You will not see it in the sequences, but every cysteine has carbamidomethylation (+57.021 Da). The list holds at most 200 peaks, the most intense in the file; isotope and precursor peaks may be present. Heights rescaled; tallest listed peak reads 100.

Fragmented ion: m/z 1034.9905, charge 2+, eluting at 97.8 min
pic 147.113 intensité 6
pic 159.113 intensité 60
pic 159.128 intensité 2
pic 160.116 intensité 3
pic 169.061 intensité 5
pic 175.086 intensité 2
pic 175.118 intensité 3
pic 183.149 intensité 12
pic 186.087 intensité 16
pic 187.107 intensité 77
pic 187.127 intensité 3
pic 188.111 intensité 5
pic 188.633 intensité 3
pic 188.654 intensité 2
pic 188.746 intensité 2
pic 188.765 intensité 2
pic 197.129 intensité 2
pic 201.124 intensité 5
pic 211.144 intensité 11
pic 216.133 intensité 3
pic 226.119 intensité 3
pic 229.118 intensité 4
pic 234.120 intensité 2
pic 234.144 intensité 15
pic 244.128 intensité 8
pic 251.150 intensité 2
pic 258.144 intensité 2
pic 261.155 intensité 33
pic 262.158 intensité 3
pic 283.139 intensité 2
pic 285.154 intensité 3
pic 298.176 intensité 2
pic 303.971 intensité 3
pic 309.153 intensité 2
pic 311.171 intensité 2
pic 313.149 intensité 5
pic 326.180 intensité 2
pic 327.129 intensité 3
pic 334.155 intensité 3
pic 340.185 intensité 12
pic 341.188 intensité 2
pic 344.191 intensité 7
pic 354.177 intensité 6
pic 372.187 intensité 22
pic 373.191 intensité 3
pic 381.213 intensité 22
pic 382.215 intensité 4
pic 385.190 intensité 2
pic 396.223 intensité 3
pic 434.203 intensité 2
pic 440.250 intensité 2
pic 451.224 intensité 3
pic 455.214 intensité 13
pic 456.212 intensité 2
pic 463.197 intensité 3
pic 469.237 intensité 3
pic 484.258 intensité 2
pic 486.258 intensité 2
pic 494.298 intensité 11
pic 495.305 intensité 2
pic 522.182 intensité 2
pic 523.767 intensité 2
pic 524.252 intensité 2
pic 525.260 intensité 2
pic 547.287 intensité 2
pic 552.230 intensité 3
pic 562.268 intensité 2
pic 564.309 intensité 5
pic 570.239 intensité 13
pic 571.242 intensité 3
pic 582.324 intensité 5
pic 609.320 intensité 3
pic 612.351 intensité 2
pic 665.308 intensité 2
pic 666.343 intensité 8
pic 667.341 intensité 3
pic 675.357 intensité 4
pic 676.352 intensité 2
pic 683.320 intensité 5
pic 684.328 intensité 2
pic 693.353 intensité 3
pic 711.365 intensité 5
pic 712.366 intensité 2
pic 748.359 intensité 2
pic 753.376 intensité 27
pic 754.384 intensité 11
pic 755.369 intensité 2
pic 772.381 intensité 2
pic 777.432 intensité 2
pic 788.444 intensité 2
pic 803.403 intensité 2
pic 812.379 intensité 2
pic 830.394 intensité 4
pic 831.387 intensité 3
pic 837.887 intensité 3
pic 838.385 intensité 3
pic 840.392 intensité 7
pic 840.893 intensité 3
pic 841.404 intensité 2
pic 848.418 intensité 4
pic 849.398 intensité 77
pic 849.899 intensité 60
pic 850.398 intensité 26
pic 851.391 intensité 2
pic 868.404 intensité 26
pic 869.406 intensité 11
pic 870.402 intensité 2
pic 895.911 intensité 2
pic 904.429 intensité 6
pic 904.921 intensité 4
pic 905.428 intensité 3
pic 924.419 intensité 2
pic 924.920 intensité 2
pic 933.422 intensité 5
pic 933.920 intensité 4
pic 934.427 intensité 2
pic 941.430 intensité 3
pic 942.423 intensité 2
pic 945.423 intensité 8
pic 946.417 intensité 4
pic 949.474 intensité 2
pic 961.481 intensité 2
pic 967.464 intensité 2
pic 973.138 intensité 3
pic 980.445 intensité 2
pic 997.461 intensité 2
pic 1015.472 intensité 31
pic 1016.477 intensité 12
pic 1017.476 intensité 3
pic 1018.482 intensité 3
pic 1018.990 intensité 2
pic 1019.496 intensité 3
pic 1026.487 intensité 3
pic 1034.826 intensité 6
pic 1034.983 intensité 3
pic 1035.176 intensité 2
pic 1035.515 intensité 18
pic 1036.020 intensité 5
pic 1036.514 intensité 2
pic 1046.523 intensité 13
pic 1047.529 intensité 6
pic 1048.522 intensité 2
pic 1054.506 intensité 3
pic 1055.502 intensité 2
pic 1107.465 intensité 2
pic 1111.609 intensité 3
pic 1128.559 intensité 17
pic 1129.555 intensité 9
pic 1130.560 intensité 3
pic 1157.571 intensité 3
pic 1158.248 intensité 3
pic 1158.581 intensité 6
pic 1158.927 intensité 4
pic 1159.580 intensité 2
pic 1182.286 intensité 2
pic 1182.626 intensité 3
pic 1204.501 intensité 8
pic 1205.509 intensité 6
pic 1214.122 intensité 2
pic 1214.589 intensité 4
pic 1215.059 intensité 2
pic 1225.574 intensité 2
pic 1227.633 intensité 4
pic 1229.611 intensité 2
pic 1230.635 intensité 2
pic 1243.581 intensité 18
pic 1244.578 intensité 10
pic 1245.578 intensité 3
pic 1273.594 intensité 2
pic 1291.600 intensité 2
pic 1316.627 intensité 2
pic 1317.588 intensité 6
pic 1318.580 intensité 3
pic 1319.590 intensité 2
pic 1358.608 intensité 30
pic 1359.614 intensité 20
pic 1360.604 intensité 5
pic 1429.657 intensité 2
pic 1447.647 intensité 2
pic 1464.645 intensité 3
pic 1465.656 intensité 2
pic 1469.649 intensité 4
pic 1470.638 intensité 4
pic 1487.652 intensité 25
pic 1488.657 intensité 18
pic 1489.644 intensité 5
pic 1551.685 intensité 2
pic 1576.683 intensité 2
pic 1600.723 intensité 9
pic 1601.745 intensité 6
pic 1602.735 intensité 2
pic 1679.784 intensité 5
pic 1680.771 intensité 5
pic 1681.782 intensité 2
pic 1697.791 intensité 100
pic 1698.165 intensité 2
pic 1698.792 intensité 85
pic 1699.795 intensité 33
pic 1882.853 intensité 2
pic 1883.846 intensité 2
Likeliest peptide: SVGQPLEDDLFDSGDIFSK (confidence 0.99)
Mods: none | Molecular formula: C91H137N21O34 | Theoretical neutral mass: 2067.9637 Da | Matched intensity: 74% | Bonds covered: 17 of 18 | Order not fixed by the main ion series: S1-V2
Fragment assignments: y1 at 147.113 | a2 at 159.113 | a2 M+1 at 160.116 | internal PL-CO at 183.149 | internal GQ at 186.087 | b2 at 187.107 | b2 M+1 at 188.111 | internal DL-CO at 201.124 | internal PL at 211.144 | a3 at 216.133 | b3-H2O at 226.119 | internal DL at 229.118 | y2 at 234.144 | b3 at 244.128 | internal GQP at 283.139 | internal VGQ at 285.154 | internal PLE at 340.185 | internal PLE M+1 at 341.188 | a4 at 344.191 | b4-H2O at 354.177 | b4 at 372.187 | b4 M+1 at 373.191 | y3 at 381.213 | y3 M+1 at 382.215 | internal GQPL at 396.223 | internal PLED at 455.214 | b5 at 469.237 | y4 at 494.298 | y4 M+1 at 495.305 | b6-H2O at 564.309 | internal PLEDD at 570.239 | internal PLEDD M+1 at 571.242 | b6 at 582.324 | y5 at 609.320 | y6 at 666.343 | y6 M+1 at 667.341 | internal PLEDDL at 683.320 | internal PLEDDL M+1 at 684.328 | b7-H2O at 693.353 | b7 at 711.365 | b7 M+1 at 712.366 | y7 at 753.376 | y7 M+1 at 754.384 | y15-H2O++ at 840.392 | y15-H2O++ M+1 at 840.893 | y15++ at 849.398 | y15++ M+1 at 849.899 | y15++ M+2 at 850.398 | y8 at 868.404 | y8 M+1 at 869.406 | y8 M+2 at 870.402 | y16-H2O++ at 904.429 | y17-NH3++ at 933.422 | y17-NH3++ M+1 at 933.920 | y17-NH3++ M+2 at 934.427 | y9-H2O at 997.461 | y9 at 1015.472 | y9 M+1 at 1016.477 | y9 M+2 at 1017.476 | y9 M+3 at 1018.482 | prec++ at 1034.983 | b10 at 1054.506 | b10 M+1 at 1055.502 | y10 at 1128.559 | y10 M+1 at 1129.555 | y10 M+2 at 1130.560 | y11-H2O at 1225.574 | y11 at 1243.581 | y11 M+1 at 1244.578 | y11 M+2 at 1245.578 | y12 at 1358.608 | y12 M+1 at 1359.614 | y13-H2O at 1469.649 | y13-NH3 at 1470.638 | y13 at 1487.652 | y13 M+1 at 1488.657 | y14 at 1600.723 | y15-H2O at 1679.784 | y15 at 1697.791 | y15 M+1 at 1698.792 | y15 M+2 at 1699.795 | y17 at 1882.853 | y17 M+1 at 1883.846

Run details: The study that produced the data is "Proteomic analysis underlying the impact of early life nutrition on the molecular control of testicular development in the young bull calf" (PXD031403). Sample source (organism): Bos taurus. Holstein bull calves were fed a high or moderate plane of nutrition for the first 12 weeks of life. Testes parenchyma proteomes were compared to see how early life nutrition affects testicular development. Experimental condition: material: testes parenchyma. The digestion used trypsin. Fragmentation: HCD; instrument: Q Exactive.